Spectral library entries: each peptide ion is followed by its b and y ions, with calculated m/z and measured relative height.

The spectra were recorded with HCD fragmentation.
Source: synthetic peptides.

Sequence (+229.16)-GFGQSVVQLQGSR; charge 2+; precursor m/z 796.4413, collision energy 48
* 175.119,"48" <y1>
* 262.151,"7" <y2>
* 287.192,"61" <b1>
* 319.172,"10" <y3>
* 344.690,"22" <y6++>
* 434.260,"33" <b2>
* 447.231,"11" <y4>
* 491.282,"33" <b3>
* 560.315,"11" <y5>
* 619.340,"68" <b4>
* 688.374,"48" <y6>
* 706.372,"100" <b5>
* 805.441,"38" <b6>
* 886.510,"6" <y8>
* 904.509,"24" <b7>
* 1032.568,"8" <b8>
* 1158.623,"5" <y11>

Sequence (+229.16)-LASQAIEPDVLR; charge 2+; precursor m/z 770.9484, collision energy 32
* 175.119,"47" <y1>
* 288.203,"7" <y2>
* 343.254,"52" <b1>
* 387.271,"100" <y3>
* 414.291,"37" <b2>
* 501.323,"19" <b3>
* 564.306,"1" <y10++>
* 599.351,"87" <y5>
* 629.382,"29" <b4>
* 700.419,"49" <b5>
* 728.394,"14" <y6>
* 813.503,"45" <b6>
* 841.478,"15" <y7>
* 912.515,"23" <y8>
* 942.546,"97" <b7>
* 1039.599,"1" <b8>
* 1040.573,"11" <y9>
* 1127.605,"35" <y10>
* 1154.625,"52" <b9>
* 1198.643,"58" <y11>
* 1253.694,"10" <b10>
* 1366.778,"12" <b11>

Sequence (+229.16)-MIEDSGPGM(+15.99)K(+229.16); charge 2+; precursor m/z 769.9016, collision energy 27
* 361.211,"35" <b1>
* 376.276,"23" <y1>
* 474.295,"24" <b2>
* 523.311,"3" <y2>
* 603.337,"24" <b3>
* 677.385,"15" <y4>
* 718.364,"100" <b4>
* 734.407,"22" <y5>
* 805.396,"14" <b5>
* 821.439,"63" <y6>
* 862.418,"15" <b6>
* 936.466,"11" <y7>
* 1016.492,"2" <b8>
* 1065.508,"11" <y8>
* 1163.527,"4" <b9>
* 1178.592,"9" <y9>

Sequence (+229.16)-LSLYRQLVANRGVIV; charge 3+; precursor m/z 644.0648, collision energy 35
* 118.086,"11" <y1>
* 231.170,"38" <y2>
* 343.254,"25" <b1>
* 430.286,"19" <b2>
* 431.771,"100" <b5++>
* 495.800,"19" <b6++>
* 543.370,"70" <b3>
* 552.342,"29" <b7++>
* 601.877,"30" <b8++>
* 637.395,"26" <b9++>
* 657.404,"15" <y6>
* 694.417,"25" <b10++>
* 706.434,"32" <b4>
* 728.441,"53" <y7>
* 750.954,"5" <y13++>
* 794.470,"42" <y14++>
* 827.510,"51" <y8>
* 940.594,"25" <y9>
* 1068.652,"32" <y10>

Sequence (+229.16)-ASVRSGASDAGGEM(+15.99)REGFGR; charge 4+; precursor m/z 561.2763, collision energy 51
* 175.119,"45" <y1>
* 232.140,"18" <y2>
* 241.130,"10" <y6+++>
* 301.207,"27" <b1>
* 322.208,"12" <b4++>
* 352.163,"4" <y9+++>
* 361.191,"11" <y6++>
* 365.724,"2" <b5++>
* 379.209,"11" <y3>
* 388.239,"60" <b2>
* 394.235,"4" <b6++>
* 429.753,"6" <b7++>
* 436.230,"57" <y4>
* 473.269,"10" <b8++>
* 487.308,"26" <b3>
* 530.783,"100" <b9++>
* 556.251,"2" <y10++>
* 565.273,"41" <y5>
* 594.812,"14" <b11++>
* 623.323,"14" <b12++>
* 687.844,"7" <b13++>
* 761.362,"5" <b14++>
* 932.444,"2" <b17++>
* 1060.558,"6" <b9>